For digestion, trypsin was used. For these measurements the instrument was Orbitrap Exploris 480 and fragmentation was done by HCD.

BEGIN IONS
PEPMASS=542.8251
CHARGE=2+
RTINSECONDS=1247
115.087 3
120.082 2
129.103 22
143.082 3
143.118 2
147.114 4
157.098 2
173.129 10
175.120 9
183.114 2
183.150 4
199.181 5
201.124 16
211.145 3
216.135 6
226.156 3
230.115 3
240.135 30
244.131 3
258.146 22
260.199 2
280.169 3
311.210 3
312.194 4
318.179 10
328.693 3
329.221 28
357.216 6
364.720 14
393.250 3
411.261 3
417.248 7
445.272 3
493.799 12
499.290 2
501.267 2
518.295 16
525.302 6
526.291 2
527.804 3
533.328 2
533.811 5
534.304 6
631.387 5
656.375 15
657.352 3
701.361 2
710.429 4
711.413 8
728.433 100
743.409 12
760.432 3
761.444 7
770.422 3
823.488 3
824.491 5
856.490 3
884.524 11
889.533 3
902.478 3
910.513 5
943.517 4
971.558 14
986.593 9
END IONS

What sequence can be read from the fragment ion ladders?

The precursor has m/z 542.8251 and charge 2+, which gives a neutral mass of 1083.636 Da.

y ladder (C-terminus first), start = water + proton (19.018):
y1 147.114: +128.096 = K
y3 318.179: +171.065 = a mass that would fit G + N
y4 417.248: +99.069 = V
y5 518.295: +101.047 = T
y7 728.433: +210.138 = a mass that would fit L/I + P
y(n) 884.524: +156.091 = a mass that would fit R, or G + V
y(n) 971.558: +87.034 = S
Step from the final y ion to the whole peptide (MH+): 113.08 = L/I

From a start of one proton (1.007), the b ions read from the N-terminal end:
b2 201.124: +200.117 = a mass that would fit L/I + S, or T + V
b3 258.146: +57.022 = G
b4 357.216: +99.070 = V

The steps fix LSGV(210.138 Da)TV(171.065 Da)K, where a mass stands for residues that they leave open. I and L are not distinguished.

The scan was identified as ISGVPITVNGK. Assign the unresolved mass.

210.138 Da is PI, whose residues add up to 210.137.
171.065 Da is NG, whose residues add up to 171.064.
Its calculated mass is 1083.629 Da, and the precursor gives 1083.636.

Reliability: firm, 99%
Annotated peaks: 129.103 (y1-H2O) | 147.114 (y1) | 157.098 (internal GV) | 173.129 (a2) | 183.114 (b2-H2O) | 183.150 (internal PI-CO) | 201.124 (b2) | 211.145 (internal PI) | 240.135 (b3-H2O) | 244.131 (internal SGV) | 258.146 (b3) | 312.194 (internal PIT) | 318.179 (y3) | 329.221 (a4) | 357.216 (b4) | 364.720 (y7(2+)) | 411.261 (internal VPIT) | 417.248 (y4) | 501.267 (y5-NH3) | 518.295 (y5) | 525.302 (internal PITVN) | 710.429 (y7-H2O) | 711.413 (y7-NH3) | 728.433 (y7) | 884.524 (y9) | 971.558 (y10)